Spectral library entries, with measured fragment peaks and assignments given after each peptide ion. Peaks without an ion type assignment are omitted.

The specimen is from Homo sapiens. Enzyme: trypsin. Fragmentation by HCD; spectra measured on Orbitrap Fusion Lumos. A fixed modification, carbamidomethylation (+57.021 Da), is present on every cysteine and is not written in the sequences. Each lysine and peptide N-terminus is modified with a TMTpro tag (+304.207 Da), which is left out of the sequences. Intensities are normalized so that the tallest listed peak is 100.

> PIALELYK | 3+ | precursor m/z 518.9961
136.0756[24.8] <Imm-Y>
157.1333[2.4] <int. IA-CO>
185.1282[2.4] <int. IA>
215.1386[6.6] <int. LE-CO>
243.1337[10.9] <int. LE>
305.2141[10.6] <cleaved tag>
307.6951[5.9] <y2++>
314.1711[1.1] <int. ALE>
374.2725[1.4] <a1>
420.2414[3.7] <y4-NH3++>
451.3199[67.5] <y1>
487.3568[7.5] <a2>
515.3514[28.0] <b2>
558.3929[5.4] <a3>
586.3885[100.0] <b3>
614.3834[69.6] <y2>
671.4772[2.5] <a4>
699.4727[40.0] <b4>
727.4672[18.2] <y3>
800.5200[5.3] <a5>
828.5150[58.3] <b5>
838.4995[4.0] <y4-H2O>
856.5098[5.8] <y4>
941.5991[5.4] <b6>
Match confidence: firm, 99%

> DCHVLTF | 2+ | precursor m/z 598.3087
110.0714[51.9] <Imm-H>
120.0809[3.0] <Imm-F>
166.0862[6.6] <y1>
249.1234[2.9] <y2-H2O>
267.1340[17.3] <y2>
305.2147[2.9] <cleaved tag>
362.2074[4.1] <y3-H2O>
397.1653[8.5] <int. CHV>
408.7037[83.3] <b4++>
420.2417[33.8] <b1>
465.2458[11.5] <b5++>
506.7643[14.5] <b6-H2O++>
552.2775[9.2] <a2>
580.2725[100.0] <b2>
689.3365[20.1] <a3>
717.3315[84.6] <b3>
788.4049[7.9] <a4>
816.3998[14.6] <b4>
929.4843[3.5] <b5>
Match confidence: firm, 99%

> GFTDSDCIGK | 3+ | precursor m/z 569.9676
120.0811[1.9] <Imm-F>
175.0715[1.3] <int. DS-CO>
185.0559[2.8] <int. DS-H2O>
199.0714[1.6] <int. TD-H2O>
203.0663[3.0] <int. DS>
217.0821[2.7] <int. TD>
276.0652[2.5] <int. DC>
305.2149[2.9] <cleaved tag>
362.2367[5.9] <b1>
363.0975[1.4] <int. SDC>
451.3212[9.4] <y1>
481.3105[2.7] <a2>
508.3426[100.0] <y2>
509.3054[19.5] <b2>
592.3428[3.7] <b3-H2O>
610.3533[14.5] <b3>
621.4269[15.6] <y3>
725.3801[28.2] <b4>
781.4575[2.4] <y4>
794.4015[2.6] <b5-H2O>
812.4123[8.0] <b5>
909.4283[2.8] <b6-H2O>
927.4388[30.5] <b6>
1059.4746[7.2] <a7>
1069.4581[1.0] <b7-H2O>
1087.4690[13.4] <b7>
Match confidence: firm, 99%

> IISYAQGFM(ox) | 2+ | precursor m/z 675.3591
120.0810[25.0] <Imm-F>
136.0759[21.0] <Imm-Y>
166.0533[100.0] <y1>
186.0873[3.6] <int. QG>
200.1029[5.9] <int. AQ>
249.1234[11.2] <y2-CH4SO>
257.1246[3.7] <int. AQG>
305.2145[7.0] <cleaved tag>
306.1448[3.0] <y3-CH4SO>
313.1217[33.1] <y2>
333.1559[3.0] <int. QGF>
370.1432[8.8] <y3>
390.3039[14.2] <a1>
418.2989[44.4] <b1>
480.1912[6.7] <y4-H2O>
481.1751[2.8] <y4-NH3>
498.2015[2.3] <y4>
503.3878[2.2] <a2>
531.3832[33.6] <b2>
590.4200[1.9] <a3>
600.4045[23.0] <b3-H2O>
618.4150[44.7] <b3>
753.4830[14.0] <a4>
763.4675[22.0] <b4-H2O>
781.4778[44.0] <b4>
824.5203[4.5] <a5>
852.5147[45.5] <b5>
952.5782[4.2] <a6>
980.5728[18.2] <b6>
1020.5690[3.2] <b7-NH3>
1037.5939[20.6] <b7>
1156.6680[3.2] <a8>
1184.6598[1.7] <b8>
Match confidence: firm, 99%

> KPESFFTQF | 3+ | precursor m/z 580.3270
120.0809[80.9] <Imm-F>
166.0863[23.2] <y1>
230.1134[12.5] <int. TQ>
231.1127[13.8] <int. FT-H2O>
249.1232[2.9] <int. FT>
276.1342[21.3] <y2-H2O>
277.1182[21.3] <y2-NH3>
294.1447[5.6] <y2>
305.2142[4.7] <cleaved tag>
369.2620[28.5] <b1++>
378.1658[5.1] <y3-NH3>
482.3101[21.8] <b3++>
516.8204[20.5] <b4-H2O++>
525.8257[61.9] <b4++>
590.3543[13.8] <b5-H2O++>
599.3598[100.0] <b5++>
672.8940[41.8] <b6++>
714.4117[19.4] <b7-H2O++>
723.4178[7.9] <b7++>
737.5160[6.5] <b1>
787.4466[3.2] <b8++>
Match confidence: firm, 99%